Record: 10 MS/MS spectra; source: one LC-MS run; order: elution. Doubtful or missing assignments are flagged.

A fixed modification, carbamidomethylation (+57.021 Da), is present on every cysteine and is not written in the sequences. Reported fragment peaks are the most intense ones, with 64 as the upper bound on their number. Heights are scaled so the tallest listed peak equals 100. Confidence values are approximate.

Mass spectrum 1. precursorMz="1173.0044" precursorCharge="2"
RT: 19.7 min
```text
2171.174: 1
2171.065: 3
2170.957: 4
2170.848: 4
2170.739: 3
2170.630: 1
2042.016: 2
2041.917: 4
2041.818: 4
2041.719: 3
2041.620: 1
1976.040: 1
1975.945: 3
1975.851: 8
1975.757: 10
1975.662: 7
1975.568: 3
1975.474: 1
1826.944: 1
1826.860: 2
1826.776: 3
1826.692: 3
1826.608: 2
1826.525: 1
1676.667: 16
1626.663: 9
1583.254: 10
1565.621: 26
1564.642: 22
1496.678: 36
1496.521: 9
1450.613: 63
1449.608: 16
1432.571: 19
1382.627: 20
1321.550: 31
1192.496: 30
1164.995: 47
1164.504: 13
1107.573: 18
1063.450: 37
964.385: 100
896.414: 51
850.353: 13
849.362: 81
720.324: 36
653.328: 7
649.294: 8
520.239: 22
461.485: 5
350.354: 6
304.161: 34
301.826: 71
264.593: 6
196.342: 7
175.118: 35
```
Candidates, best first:
1) KIQN[Ammonia-loss]GEQDQEEVDEAESEER: medium, 65%
Explained peaks: {"175.118": "y1", "304.161": "y2", "520.239": "y4", "720.324": "y6", "849.362": "y7", "964.385": "y8", "1063.450": "y9", "1192.496": "y10", "1321.550": "y11", "1449.608": "y12", "1564.642": "y13", "1975.757": "y17", "653.328": "b6", "896.414": "b8", "1496.678": "b13", "2041.818": "b18", "2170.848": "b19", "1432.571": "y12-NH3", "1164.504": "precursor-NH3^2+"}

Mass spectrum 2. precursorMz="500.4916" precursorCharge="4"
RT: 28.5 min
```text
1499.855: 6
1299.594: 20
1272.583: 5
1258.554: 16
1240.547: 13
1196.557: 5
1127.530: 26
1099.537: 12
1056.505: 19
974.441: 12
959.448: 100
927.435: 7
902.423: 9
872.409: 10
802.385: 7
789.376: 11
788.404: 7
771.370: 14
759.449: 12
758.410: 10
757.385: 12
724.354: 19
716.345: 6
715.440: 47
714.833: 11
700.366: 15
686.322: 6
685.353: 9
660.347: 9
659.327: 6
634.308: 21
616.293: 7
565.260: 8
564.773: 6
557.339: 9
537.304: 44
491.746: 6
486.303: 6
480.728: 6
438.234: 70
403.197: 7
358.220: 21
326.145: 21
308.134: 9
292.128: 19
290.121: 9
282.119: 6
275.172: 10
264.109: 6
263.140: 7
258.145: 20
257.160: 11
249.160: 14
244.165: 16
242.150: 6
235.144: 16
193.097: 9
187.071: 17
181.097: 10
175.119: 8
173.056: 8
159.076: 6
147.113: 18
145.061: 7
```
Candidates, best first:
1) STHPVHGWGPAN[Deamidated]GYVYQK: fairly high, 90%
Explained peaks: {"147.113": "y1", "275.172": "y2", "438.234": "y3", "537.304": "y4", "700.366": "y5", "757.385": "y6", "872.409": "y7", "326.145": "b3", "659.327": "b6", "716.345": "b7", "902.423": "b8", "959.448": "b9", "1056.505": "b10", "1127.530": "b11", "1299.594": "b13", "257.160": "y2-H2O", "258.145": "y2-NH3", "308.134": "b3-H2O", "1099.537": "a11", "145.061": "N[Deamidated]G-CO internal", "159.076": "AN[Deamidated]-CO internal", "173.056": "N[Deamidated]G internal", "187.071": "AN[Deamidated] internal", "235.144": "YV-CO internal", "263.140": "YV internal", "292.128": "YQ internal", "634.308": "PVHGWG internal"}

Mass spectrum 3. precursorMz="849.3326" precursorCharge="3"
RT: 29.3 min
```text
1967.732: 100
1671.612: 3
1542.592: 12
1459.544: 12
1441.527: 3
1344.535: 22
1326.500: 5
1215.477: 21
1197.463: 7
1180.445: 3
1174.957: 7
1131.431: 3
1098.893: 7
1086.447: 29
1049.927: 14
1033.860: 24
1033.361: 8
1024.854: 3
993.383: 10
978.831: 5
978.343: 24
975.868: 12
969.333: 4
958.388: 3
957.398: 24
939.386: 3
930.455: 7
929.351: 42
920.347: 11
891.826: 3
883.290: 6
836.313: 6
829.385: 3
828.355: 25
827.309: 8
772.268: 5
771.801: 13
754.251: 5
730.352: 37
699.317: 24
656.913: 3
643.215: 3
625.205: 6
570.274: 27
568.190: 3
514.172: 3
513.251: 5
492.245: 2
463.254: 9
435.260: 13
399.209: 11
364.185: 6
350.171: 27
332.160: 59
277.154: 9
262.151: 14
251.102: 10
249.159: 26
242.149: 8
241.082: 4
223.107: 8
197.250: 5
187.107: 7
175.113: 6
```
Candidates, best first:
1) VSYIQGEET[Phospho]DEEEEEEGNHSR: high, 98%
Explained peaks: {"262.151": "y2", "399.209": "y3", "513.251": "y4", "570.274": "y5", "699.317": "y6", "828.355": "y7", "957.398": "y8", "1086.447": "y9", "1215.477": "y10", "1344.535": "y11", "1459.544": "y12", "978.343": "y16^2+", "1180.445": "y19^2+", "187.107": "b2", "350.171": "b3", "463.254": "b4", "939.386": "y8-H2O", "1197.463": "y10-H2O", "1542.592": "y13-H3PO4", "771.801": "y13-H3PO4^2+", "836.313": "y14-H3PO4^2+", "929.351": "y16-H3PO4^2+", "969.333": "y16-H2O^2+", "993.383": "y17-H3PO4^2+", "1033.361": "y17-H2O^2+", "1033.860": "y17-NH3^2+", "1049.927": "y18-H3PO4^2+", "1174.957": "y20-H3PO4^2+", "332.160": "b3-H2O", "435.260": "a4", "223.107": "SY-CO internal", "242.149": "IQ internal", "249.159": "YI-CO internal", "251.102": "SY internal", "277.154": "YI internal", "364.185": "SYI internal", "492.245": "SYIQ internal"}

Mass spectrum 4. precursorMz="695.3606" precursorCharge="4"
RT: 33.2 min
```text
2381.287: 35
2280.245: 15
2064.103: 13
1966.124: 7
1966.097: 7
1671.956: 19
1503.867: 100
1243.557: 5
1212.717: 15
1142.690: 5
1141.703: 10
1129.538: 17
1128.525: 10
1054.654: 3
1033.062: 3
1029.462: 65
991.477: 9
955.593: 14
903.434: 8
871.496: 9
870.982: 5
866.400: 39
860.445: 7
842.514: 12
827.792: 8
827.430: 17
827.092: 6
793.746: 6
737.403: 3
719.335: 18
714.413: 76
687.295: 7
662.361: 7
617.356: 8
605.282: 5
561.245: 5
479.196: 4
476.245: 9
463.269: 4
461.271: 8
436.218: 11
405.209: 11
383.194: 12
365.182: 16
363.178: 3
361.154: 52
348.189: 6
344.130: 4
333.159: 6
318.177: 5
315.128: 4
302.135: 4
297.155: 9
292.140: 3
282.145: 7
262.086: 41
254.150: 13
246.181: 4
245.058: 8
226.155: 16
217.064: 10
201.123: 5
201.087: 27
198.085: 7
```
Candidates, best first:
1) EAVTAENPKS[Phospho]PAPGHASVIKPGVLGSGK: fairly high, 90%
Explained peaks: {"348.189": "y4", "461.271": "y5", "617.356": "y7", "714.413": "y8", "842.514": "y9", "955.593": "y10", "1054.654": "y11", "1141.703": "y12", "1212.717": "y13", "1503.867": "y16", "1671.956": "y18", "2064.103": "y21", "827.092": "y25^3+", "201.087": "b2", "870.982": "y19-H3PO4^2+", "1966.124": "y21-H3PO4", "2280.245": "y24-H3PO4", "2381.287": "y25-H3PO4", "282.145": "b3-H2O", "383.194": "b4-H2O", "201.123": "VT internal", "226.155": "PK internal", "254.150": "PGV internal", "292.140": "PGH internal", "302.135": "TAE internal", "315.128": "AEN internal", "363.178": "APGH internal", "561.245": "PKS[Phospho]PA internal", "827.430": "y25^3+ iso1"}

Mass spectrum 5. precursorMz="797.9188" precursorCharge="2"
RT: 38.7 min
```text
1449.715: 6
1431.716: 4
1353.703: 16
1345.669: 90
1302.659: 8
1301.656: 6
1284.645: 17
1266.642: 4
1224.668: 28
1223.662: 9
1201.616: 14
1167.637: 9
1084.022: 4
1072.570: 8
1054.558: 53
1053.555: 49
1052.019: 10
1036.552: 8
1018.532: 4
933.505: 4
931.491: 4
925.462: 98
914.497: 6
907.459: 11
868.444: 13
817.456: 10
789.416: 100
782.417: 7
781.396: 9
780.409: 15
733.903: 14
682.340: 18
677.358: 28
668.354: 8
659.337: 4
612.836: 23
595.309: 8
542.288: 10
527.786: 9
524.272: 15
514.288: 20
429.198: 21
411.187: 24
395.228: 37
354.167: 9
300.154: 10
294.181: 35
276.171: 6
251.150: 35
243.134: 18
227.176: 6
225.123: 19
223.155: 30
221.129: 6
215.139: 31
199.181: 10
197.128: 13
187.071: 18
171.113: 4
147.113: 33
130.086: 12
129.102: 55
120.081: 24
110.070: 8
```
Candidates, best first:
1) ELEGLKGSVSAETFK: high, 99%
Explained peaks: {"147.113": "y1", "294.181": "y2", "395.228": "y3", "524.272": "y4", "595.309": "y5", "682.340": "y6", "868.444": "y8", "925.462": "y9", "1053.555": "y10", "1223.662": "y12", "243.134": "b2", "429.198": "b4", "1301.656": "b13", "129.102": "y1-H2O", "130.086": "y1-NH3", "276.171": "y2-H2O", "907.459": "y9-H2O", "225.123": "b2-H2O", "354.167": "b3-H2O", "411.187": "b4-H2O", "215.139": "a2", "171.113": "GL internal", "187.071": "EG internal", "300.154": "LEG internal", "120.081": "imm(F)", "1054.558": "y10 iso1", "1302.659": "b13 iso1"}

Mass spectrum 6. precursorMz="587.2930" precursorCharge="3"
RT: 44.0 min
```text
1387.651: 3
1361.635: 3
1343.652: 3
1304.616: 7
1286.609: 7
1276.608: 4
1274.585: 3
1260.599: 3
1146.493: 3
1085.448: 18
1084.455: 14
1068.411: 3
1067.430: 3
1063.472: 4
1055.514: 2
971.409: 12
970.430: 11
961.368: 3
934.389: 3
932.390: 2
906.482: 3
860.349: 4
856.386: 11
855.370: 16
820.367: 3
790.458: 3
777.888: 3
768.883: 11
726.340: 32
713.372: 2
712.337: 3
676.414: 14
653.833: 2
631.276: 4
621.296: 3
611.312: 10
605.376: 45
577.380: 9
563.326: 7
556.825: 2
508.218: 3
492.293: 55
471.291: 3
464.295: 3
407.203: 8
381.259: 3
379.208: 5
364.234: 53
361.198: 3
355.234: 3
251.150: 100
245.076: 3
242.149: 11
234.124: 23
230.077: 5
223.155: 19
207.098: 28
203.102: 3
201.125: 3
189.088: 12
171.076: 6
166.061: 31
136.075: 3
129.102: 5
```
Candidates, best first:
1) IHLQLANDEDRFTTS: high, 99%
Explained peaks: {"207.098": "y2", "611.312": "y5", "726.340": "y6", "1084.455": "y9", "251.150": "b2", "364.234": "b3", "492.293": "b4", "605.376": "b5", "676.414": "b6", "790.458": "b7", "189.088": "y2-H2O", "1067.430": "y9-NH3", "768.883": "b13-NH3^2+", "223.155": "a2", "464.295": "a4", "577.380": "a5", "203.102": "TT internal", "230.077": "ND internal", "242.149": "LQ internal", "245.076": "DE internal", "355.234": "LQL internal", "379.208": "HLQ internal"}

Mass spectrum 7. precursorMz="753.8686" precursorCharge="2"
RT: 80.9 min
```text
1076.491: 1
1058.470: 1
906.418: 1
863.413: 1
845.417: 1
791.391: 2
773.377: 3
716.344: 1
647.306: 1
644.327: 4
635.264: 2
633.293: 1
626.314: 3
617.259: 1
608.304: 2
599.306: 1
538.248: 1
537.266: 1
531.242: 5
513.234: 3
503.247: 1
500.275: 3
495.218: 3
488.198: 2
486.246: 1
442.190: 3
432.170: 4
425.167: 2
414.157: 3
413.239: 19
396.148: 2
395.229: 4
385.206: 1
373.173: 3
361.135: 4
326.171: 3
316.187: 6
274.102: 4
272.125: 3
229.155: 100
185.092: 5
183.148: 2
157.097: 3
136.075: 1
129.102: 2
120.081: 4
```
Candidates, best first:
1) ASTGDVLFDTSPSPL: high, 99%
Explained peaks: {"229.155": "y2", "316.187": "y3", "413.239": "y4", "500.275": "y5", "716.344": "y7", "863.413": "y8", "432.170": "b5", "531.242": "b6", "644.327": "b7", "791.391": "b8", "906.418": "b9", "395.229": "y4-H2O", "414.157": "b5-H2O", "513.234": "b6-H2O", "626.314": "b7-H2O", "773.377": "b8-H2O", "1076.491": "b11-H2O", "503.247": "a6", "157.097": "SP-CO internal", "185.092": "SP internal", "272.125": "GDV internal", "274.102": "TGD internal", "361.135": "STGD internal", "373.173": "TGDV internal", "385.206": "GDVL internal", "120.081": "imm(F)"}

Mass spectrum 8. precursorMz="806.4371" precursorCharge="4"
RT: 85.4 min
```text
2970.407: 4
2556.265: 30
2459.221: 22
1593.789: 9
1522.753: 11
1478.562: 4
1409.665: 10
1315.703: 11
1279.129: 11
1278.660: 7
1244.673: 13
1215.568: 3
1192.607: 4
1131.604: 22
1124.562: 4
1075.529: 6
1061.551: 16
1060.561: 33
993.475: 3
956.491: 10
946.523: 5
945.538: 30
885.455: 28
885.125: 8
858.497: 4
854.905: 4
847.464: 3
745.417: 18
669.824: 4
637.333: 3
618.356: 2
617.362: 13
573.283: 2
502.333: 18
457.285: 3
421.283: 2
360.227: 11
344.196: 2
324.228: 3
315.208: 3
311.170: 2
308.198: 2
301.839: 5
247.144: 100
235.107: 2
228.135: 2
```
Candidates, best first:
1) FVIPLPPPNVTGALHCGHALAN[Deamidated]SLQDTLIR: high, 98%
Explained peaks: {"502.333": "y4", "617.362": "y5", "745.417": "y6", "858.497": "y7", "945.538": "y8", "1060.561": "y9", "1131.604": "y10", "1244.673": "y11", "1315.703": "y12", "1124.562": "y21^2+", "2459.221": "y23", "2556.265": "y24", "1278.660": "y24^2+", "885.125": "y25^3+", "247.144": "b2", "360.227": "b3", "457.285": "b4", "308.198": "PLP internal", "311.170": "PNV internal", "324.228": "IPL internal"}

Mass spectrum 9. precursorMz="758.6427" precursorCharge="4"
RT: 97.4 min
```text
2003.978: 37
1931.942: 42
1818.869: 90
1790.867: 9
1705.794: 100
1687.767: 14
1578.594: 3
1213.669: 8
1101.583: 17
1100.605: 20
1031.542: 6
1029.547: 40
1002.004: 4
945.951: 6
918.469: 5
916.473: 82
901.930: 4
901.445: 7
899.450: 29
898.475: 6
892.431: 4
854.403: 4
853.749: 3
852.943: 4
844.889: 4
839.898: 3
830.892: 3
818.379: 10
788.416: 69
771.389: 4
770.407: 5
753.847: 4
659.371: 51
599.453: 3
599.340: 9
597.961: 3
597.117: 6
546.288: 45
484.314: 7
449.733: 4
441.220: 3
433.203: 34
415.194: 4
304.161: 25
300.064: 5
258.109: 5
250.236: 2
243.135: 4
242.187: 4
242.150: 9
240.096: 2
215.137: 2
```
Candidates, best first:
1) KIELN[Deamidated]GNKFTEDDEAIIALQELLEER: fairly high, 95%
Explained peaks: {"304.161": "y2", "433.203": "y3", "546.288": "y4", "659.371": "y5", "788.416": "y6", "916.473": "y7", "1029.547": "y8", "1100.605": "y9", "1213.669": "y10", "242.187": "b2", "484.314": "b4", "599.340": "b5", "770.407": "b7", "1705.794": "b15", "1818.869": "b16", "1931.942": "b17", "1002.004": "b18^2+", "415.194": "y3-H2O", "771.389": "y6-NH3", "898.475": "y7-H2O", "899.450": "y7-NH3", "449.733": "y7-H2O^2+", "1687.767": "b15-H2O", "844.889": "b15-NH3^2+", "215.137": "IE-CO internal", "240.096": "QE-H2O internal", "242.150": "LQ internal", "243.135": "IE internal", "258.109": "QE internal"}

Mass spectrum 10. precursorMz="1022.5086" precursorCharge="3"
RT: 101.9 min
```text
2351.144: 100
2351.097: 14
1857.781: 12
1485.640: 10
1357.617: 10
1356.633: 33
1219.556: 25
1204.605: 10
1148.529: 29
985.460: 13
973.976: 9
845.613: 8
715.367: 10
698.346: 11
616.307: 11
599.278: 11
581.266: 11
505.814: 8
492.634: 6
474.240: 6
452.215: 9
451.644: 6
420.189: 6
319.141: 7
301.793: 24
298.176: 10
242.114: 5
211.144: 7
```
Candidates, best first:
1) PVTGNFVPLLGIDAWEHAYYLQYENR: fairly high, 90%
Explained peaks: {"581.266": "y4", "985.460": "y7", "1148.529": "y8", "1219.556": "y9", "1356.633": "y10", "2351.144": "y19", "298.176": "b3", "616.307": "b6", "715.367": "b7", "452.215": "b5-NH3", "599.278": "b6-NH3", "698.346": "b7-NH3", "211.144": "PL internal", "319.141": "GNF internal", "420.189": "TGNF internal"}

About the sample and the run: The sample analysed here came from Sordaria macrospora. Experimental condition: strain: R19027 (wild type); genotype: wild type; genome: PRJNA391581; material: mycelium; time: 7 days; medium: BMM liquid medium; method: trypsin digestion, pH 8. Peptides were produced with trypsin as the protease.